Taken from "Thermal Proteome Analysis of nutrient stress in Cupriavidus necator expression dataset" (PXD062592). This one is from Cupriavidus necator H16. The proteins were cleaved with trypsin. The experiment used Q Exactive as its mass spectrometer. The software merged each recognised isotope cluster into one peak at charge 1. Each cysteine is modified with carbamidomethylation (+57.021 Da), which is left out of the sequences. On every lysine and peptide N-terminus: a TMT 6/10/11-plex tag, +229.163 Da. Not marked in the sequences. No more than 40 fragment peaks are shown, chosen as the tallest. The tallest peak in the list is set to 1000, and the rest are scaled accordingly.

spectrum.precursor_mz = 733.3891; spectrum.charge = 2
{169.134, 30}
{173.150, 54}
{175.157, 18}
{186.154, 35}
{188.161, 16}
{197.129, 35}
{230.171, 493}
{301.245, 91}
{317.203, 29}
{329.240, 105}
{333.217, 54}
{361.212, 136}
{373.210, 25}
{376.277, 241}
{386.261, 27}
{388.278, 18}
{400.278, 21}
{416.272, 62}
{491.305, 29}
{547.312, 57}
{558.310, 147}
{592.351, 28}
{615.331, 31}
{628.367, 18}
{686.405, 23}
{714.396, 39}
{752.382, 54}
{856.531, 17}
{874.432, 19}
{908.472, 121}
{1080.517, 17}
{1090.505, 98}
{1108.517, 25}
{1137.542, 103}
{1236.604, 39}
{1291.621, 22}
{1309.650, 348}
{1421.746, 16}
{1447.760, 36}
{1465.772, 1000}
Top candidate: VGGDGVCTDK
Probability: 99%
Precursor error: -0.8 ppm; Matched intensity: 71%; Neutral mass: 1464.764 Da; Cleavage: one end was not made by the enzyme; Residues whose order the peaks leave open: G3-D4
Marked peaks:
| m/z | ion |
|---|---|
| 230.171 | intact tag |
| 301.245 | a1 |
| 329.240 | b1 |
| 376.277 | y1 |
| 386.261 | b2 |
| 491.305 | y2 |
| 558.310 | b4 |
| 592.351 | y3 |
| 615.331 | b5 |
| 686.405 | a6 |
| 714.396 | b6 |
| 752.382 | y4 |
| 874.432 | b7 |
| 908.472 | y6 |
| 1080.517 | y8 |
| 1090.505 | b9 |
| 1137.542 | y9 |
| 1465.772 | precursor |